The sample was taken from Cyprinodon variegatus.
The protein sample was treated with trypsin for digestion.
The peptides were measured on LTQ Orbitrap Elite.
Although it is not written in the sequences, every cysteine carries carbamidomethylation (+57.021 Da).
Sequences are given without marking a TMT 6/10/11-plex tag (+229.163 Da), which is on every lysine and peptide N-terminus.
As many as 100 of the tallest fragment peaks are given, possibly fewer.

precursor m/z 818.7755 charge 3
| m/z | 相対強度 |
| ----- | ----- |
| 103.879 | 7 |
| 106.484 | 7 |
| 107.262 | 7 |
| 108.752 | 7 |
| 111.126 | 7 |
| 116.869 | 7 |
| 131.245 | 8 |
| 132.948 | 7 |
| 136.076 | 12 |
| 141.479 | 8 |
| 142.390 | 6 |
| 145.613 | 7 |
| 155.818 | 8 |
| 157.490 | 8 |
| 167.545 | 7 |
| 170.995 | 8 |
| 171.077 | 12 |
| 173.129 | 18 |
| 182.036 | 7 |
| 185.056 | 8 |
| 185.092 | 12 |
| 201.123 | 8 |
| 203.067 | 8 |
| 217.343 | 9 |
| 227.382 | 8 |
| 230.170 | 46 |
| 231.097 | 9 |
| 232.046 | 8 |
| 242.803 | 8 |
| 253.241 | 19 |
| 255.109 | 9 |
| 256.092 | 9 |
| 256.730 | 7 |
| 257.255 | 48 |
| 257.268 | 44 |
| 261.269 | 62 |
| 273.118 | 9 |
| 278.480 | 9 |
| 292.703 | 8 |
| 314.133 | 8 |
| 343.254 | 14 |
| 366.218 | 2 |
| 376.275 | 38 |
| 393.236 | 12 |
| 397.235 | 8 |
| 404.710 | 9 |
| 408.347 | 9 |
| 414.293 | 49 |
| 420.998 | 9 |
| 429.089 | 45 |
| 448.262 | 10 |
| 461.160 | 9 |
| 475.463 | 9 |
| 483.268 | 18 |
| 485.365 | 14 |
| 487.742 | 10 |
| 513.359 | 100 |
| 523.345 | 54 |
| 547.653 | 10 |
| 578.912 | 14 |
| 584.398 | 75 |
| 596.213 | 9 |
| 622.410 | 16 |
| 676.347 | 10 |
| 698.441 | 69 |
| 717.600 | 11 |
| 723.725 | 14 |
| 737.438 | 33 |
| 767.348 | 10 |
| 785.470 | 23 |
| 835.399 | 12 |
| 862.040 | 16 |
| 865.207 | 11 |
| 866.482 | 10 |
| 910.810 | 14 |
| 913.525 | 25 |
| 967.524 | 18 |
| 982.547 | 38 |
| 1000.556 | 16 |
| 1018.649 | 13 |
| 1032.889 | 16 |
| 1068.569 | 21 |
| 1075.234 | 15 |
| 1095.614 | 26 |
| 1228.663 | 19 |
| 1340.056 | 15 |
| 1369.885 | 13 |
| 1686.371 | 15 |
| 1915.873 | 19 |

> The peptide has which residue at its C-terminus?
Lysine (K)

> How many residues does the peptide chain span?
19 amino acid residues.

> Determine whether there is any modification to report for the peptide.
No, there is none to report.

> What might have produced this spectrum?
LAVANSQSIDSATTEDVFK (0.99)

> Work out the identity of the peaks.
513.359 = b3+, 584.398 = b4+, 698.441 = b5+, 523.345 = y2+, 414.293 = b2+, 230.170 = whole tag, 376.275 = y1+, 982.547 = b8-H2O+, 737.438 = y4+, 913.525 = b7+, 785.470 = b6+, 1068.569 = y7+, 1228.663 = b10+, 173.129 = int SI-CO, 967.524 = y6+, 622.410 = y3+, 1000.556 = b8+, 343.254 = b1+, 485.365 = a3+, 866.482 = y5+, 273.118 = int ANS, 255.109 = int ANS-H2O, 231.097 = int TE, 203.067 = int DS, 185.056 = int DS-H2O, 201.123 = int SI

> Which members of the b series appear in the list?
b1, b2, b3, b4, b5, b6, b7, b8 and b10.

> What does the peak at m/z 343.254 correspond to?
The ion at m/z 343.254 is b1+, corresponding to the first residue (L), charge 1+.